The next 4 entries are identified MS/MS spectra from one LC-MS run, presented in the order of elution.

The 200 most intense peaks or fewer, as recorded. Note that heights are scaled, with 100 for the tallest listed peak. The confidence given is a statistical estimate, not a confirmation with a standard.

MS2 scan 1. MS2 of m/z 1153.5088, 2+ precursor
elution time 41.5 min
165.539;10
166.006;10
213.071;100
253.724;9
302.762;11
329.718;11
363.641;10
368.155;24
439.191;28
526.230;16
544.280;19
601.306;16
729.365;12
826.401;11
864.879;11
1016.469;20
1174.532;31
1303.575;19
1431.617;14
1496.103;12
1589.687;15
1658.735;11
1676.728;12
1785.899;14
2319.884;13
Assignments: 544.280 y6; 601.306 y7 +G; 729.365 y9 +GA; 1016.469 y12 +GTE; 1174.532 y14 +GT; 1303.575 y15 +E; 1431.617 y17 +GA; 1589.687 y19 +GT; 1676.728 y20 +S; 1658.735 y20-H2O; 368.155 b4-NH3; 439.191 b5-NH3; 526.230 b6-NH3
Rank 1: QQAGASSSGTGAEGTGTEGAGPGSGAR (fairly high)
Mods: none
Mass error: -5.9 ppm
Intensity explained: 52%
Backbone bonds with an ion: 9 of 26
Species: Chlamydomonas reinhardtii
Stretches of unproven order: Q1-S7, G9-T10, G11-A12, G14-T15, G16-E18, G19-A20, P22-R27

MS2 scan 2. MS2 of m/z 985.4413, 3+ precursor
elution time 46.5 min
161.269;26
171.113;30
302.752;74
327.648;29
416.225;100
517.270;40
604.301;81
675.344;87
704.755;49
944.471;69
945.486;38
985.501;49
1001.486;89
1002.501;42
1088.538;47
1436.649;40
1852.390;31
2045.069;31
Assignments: 416.225 y4; 517.270 y5 +T; 604.301 y6 +S; 675.344 y7 +A; 944.471 y10 +PTA; 1001.486 y11 +G; 1088.538 y12 +S; 1436.649 y16; 171.113 b2 +VA
Rank 1: VAASPQATADSGNSSSSSSSSSGPTAASTPSGR (fairly high)
Mods: none
Mass error: -3.8 ppm
Intensity explained: 61%
Backbone bonds with an ion: 9 of 32
Species: Chlamydomonas reinhardtii
Stretches of unproven order: V1-A2, A3-S17, P24-A26, P30-R33

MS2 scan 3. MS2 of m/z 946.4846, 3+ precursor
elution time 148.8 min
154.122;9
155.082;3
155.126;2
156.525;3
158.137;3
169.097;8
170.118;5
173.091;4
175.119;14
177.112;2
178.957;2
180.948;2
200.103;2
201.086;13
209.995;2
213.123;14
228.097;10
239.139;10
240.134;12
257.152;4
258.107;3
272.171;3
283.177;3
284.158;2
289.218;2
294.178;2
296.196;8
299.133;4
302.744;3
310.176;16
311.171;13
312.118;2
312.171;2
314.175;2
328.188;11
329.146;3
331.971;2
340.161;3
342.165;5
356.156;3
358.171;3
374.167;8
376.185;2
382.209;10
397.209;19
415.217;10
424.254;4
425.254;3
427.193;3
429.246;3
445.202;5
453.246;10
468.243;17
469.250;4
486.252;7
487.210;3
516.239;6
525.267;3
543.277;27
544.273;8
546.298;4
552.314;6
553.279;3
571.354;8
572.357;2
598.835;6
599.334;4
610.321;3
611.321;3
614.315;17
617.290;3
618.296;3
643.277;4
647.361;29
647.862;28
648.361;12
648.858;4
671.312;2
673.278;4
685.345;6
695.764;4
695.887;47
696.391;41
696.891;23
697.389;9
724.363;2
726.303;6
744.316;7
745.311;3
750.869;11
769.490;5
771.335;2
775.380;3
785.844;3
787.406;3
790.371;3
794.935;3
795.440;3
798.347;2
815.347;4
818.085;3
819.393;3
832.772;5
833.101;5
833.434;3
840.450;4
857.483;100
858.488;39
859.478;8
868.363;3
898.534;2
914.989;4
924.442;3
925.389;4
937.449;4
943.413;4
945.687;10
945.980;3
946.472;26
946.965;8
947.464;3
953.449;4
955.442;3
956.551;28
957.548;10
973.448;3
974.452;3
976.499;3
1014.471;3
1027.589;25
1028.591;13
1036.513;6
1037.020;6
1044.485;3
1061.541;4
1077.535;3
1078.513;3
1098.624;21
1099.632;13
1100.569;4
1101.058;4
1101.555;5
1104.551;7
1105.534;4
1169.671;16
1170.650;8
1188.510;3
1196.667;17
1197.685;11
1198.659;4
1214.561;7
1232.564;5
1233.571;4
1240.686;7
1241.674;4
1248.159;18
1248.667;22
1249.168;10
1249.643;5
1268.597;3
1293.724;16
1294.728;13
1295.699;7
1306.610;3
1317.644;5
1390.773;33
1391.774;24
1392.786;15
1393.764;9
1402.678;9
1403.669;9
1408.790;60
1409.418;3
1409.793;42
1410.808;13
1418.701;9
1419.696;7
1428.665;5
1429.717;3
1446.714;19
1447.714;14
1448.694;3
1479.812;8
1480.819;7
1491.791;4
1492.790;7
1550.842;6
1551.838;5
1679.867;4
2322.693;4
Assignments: 175.119 y1 +R; 546.298 y5; 857.483 y8 +PTL; 429.246 y8²⁺; 956.551 y9 +V; 1027.589 y10 +A; 1098.624 y11 +A; 1169.671 y12 +A; 1408.790 y15 +PAA; 840.450 y18²⁺ +EAA; 544.273 b7; 1293.724 y14-H2O; 647.361 y14-H2O²⁺; 1390.773 y15-H2O; 695.887 y15-H2O²⁺; 240.134 b3-H2O; 311.171 b4-H2O; 155.082 AT-H2O internal; 169.097 AP internal; 173.091 AT internal; 200.103 AQ internal; 201.086 EA internal; 258.107 QE internal; 329.146 AQE internal; 382.209 PAAAA internal; 453.246 PAAAAA internal; 312.171 b4-H2O M+1; 647.862 y14-H2O²⁺ M+1; 648.361 y14-H2O²⁺ M+2; 648.858 y14-H2O²⁺ M+3; 696.391 y15-H2O²⁺ M+1; 696.891 y15-H2O²⁺ M+2; 697.389 y15-H2O²⁺ M+3; 858.488 y8 M+1; 957.548 y9 M+1; 1028.591 y10 M+1; 1099.632 y11 M+1; 1294.728 y14-H2O M+1; 1391.774 y15-H2O M+1; 1392.786 y15-H2O M+2; 1409.793 y15 M+1; 1410.808 y15 M+2
Rank 1: AVSASAGAATDGAQEAAPAAAAAVPTLTAAQR (fairly high)
Mods: none
Mass error: +0.2 ppm
Intensity explained: 48%
Backbone bonds with an ion: 10 of 31
Species: Chlamydomonas reinhardtii
Stretches of unproven order: A1-G7, A8-Q14, E15-A17, P18-A20, P25-L27, T28-Q31

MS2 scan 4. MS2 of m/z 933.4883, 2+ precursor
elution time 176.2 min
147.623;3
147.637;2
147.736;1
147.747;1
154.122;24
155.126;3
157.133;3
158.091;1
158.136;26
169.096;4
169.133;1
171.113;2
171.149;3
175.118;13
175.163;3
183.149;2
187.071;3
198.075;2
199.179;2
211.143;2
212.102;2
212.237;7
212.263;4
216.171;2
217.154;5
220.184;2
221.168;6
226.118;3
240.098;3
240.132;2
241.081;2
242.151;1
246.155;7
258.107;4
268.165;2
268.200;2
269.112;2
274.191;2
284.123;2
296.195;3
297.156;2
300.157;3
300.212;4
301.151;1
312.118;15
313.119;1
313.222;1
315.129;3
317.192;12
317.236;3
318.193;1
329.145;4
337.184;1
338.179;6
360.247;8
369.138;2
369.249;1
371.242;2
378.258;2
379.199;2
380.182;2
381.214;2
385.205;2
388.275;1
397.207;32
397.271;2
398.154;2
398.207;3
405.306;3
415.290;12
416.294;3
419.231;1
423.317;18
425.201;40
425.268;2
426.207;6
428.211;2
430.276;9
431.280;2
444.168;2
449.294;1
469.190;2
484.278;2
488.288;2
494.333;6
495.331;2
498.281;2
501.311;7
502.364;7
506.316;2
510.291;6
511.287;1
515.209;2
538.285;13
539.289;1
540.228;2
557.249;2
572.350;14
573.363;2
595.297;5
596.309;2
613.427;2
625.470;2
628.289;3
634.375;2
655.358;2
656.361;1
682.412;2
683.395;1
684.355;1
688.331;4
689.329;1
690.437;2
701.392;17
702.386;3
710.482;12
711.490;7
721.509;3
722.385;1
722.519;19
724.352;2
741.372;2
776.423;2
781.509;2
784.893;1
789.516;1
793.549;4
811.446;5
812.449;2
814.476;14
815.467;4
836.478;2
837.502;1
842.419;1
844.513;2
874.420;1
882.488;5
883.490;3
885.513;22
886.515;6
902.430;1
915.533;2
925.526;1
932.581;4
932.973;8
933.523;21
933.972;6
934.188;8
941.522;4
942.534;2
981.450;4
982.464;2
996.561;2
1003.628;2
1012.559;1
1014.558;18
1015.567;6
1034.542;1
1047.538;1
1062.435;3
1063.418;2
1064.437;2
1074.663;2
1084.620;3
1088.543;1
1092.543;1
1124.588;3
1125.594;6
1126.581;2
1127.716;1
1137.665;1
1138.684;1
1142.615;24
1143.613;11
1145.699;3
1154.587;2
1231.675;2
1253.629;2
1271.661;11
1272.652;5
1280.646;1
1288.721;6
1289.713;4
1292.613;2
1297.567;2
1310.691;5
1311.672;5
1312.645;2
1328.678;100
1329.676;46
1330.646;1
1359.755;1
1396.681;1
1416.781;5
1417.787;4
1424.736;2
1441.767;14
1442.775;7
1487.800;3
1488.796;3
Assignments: 175.118 y1 +R; 246.155 y2 +A; 317.192 y3 +A; 430.276 y4 +L; 501.311 y5 +A; 572.350 y6 +A; 701.392 y7 +E; 814.476 y8 +L; 885.513 y9 +A; 1014.558 y10 +E; 1142.615 y11 +Q; 1271.661 y12 +E; 1328.678 y13 +G; 1441.767 y14 +I; 241.081 b2 +(-17.03)-QE; 312.118 b3 +A; 425.201 b4 +L; 538.285 b5 +I; 724.352 b7 +GE; 981.450 b9 +QE; 158.091 y1-NH3; 1125.594 y11-NH3; 1424.736 y14-NH3; 284.123 a3; 397.207 a4; 510.291 a5; 171.113 IG internal; 187.071 GE internal; 240.098 EQ-H2O internal; 258.107 EQ internal; 300.157 IGE internal; 315.129 GEQ internal; 329.145 QEA internal; 385.205 ALEA internal; 428.211 IGEQ internal; 313.119 b3 M+1; 318.193 y3 M+1; 398.207 a4 M+1; 426.207 b4 M+1; 431.280 y4 M+1; 539.289 b5 M+1; 886.515 y9 M+1; 1015.567 y10 M+1; 1143.613 y11 M+1; 1329.676 y13 M+1; 1442.775 y14 M+1
Rank 1: (-17.03)-QEALIGEQEALEAALAAR (high)
Mods: cyclisation to pyroglutamate on the N-terminus
Mass error: +4.8 ppm
Intensity explained: 51%
Backbone bonds with an ion: 16 of 17
Species: Chlamydomonas reinhardtii
Stretches of unproven order: Q1-E2

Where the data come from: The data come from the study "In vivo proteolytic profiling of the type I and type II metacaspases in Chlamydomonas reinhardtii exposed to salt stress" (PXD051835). Species of origin: Chlamydomonas reinhardtii. Experimental condition: material: cells; extract: N-terminal peptides enriched by strong cation exchange; mix: wild type (light label) and metacaspase mutant (heavy label). Digestion: trypsin. Acquired on Q Exactive HF with HCD.